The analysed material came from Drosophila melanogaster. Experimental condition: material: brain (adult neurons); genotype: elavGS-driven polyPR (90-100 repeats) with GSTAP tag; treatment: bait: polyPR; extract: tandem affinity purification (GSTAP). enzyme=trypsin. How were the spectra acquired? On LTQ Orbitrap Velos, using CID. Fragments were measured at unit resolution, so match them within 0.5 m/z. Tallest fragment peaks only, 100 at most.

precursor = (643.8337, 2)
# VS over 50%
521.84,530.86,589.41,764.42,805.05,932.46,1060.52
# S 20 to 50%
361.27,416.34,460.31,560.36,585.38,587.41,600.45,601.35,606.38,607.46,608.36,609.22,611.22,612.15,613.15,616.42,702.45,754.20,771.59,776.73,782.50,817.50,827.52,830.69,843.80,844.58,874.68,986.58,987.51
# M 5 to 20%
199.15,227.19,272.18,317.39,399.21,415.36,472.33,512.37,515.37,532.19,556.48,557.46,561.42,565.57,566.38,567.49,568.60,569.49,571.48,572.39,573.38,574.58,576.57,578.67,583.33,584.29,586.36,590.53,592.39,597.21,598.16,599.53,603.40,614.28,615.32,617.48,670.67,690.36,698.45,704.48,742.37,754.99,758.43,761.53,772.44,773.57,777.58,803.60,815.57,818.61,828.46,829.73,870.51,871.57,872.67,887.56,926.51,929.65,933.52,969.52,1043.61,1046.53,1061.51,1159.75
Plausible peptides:
1. LLQDDLEVE[+57.0215]R (confidence 0.75)
Observed mass: 1285.653 Da
Fragment ions: [(530.86, "y8++"), (932.46, "y7+"), (1060.52, "y8+"), (589.41, "y4+"), (460.31, "y3+"), (587.41, "y9++"), (817.50, "y6+"), (361.27, "y2+"), (702.45, "y5+"), (827.52, "b7+"), (585.38, "b5+"), (933.52, "y7+ 13C"), (1061.51, "y8+ 13C"), (590.53, "y4+ 13C"), (572.39, "y4-NH3+"), (698.45, "b6+"), (926.51, "b8+"), (828.46, "b7+ 13C"), (586.36, "b5+ 13C"), (818.61, "y6+ 13C"), (227.19, "b2+")]